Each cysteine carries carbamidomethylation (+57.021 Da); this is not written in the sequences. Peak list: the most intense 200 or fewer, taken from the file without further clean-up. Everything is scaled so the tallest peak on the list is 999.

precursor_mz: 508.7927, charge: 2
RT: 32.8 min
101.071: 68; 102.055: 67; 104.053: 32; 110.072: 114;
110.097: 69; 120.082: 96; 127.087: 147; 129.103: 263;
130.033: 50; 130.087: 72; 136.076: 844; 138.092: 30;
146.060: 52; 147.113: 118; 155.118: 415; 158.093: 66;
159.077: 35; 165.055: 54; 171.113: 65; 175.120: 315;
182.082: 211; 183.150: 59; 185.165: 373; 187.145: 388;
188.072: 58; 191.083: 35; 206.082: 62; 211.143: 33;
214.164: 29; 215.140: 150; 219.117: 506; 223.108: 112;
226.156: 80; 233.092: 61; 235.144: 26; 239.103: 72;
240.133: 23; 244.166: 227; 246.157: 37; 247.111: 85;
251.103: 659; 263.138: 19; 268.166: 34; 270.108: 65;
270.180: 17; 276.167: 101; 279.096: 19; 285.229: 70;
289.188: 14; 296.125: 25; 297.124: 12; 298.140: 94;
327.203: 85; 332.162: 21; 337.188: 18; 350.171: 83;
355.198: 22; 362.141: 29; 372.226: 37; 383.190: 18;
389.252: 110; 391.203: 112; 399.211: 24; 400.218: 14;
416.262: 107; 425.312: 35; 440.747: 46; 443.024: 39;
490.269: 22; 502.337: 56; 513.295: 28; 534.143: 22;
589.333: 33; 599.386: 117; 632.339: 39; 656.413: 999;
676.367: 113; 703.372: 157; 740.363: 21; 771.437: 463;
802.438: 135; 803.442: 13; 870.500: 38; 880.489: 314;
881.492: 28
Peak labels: 175.120 [y1 +R] | 246.157 [y2 +A] | 416.262 [y4 +VA] | 632.339 [y6 +TD] | 703.372 [y7 +A] | 802.438 [y8 +V] | 215.140 [b2 +TL] | 771.437 [b8] | 158.093 [y1-NH3] | 187.145 [a2] | 803.442 [y8 isotope]
ID: TLVATDVAAR (confidence 0.99)
Modifications: none; Chemical formula: C43H77N13O15; Calculated monoisotopic mass: 1015.5662 Da; Precursor mass error: +4.6 ppm; Backbone bonds with an ion: 6 of 9; Observed mass: 1015.571 Da
Another precursor seems to contribute: M[Oxidation]VDGPIITR [z=2] - 247.111 [b2] | 276.167 [y2] | 362.141 [b3] | 389.252 [y3] | 502.337 [y4] | 599.386 [y5] | 656.413 [y6]

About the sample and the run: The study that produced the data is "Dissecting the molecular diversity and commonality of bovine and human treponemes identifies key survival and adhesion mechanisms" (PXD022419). The sample: material: cell pellet. Proteins were subjected to digestion with trypsin. The spectra were recorded on Q Exactive.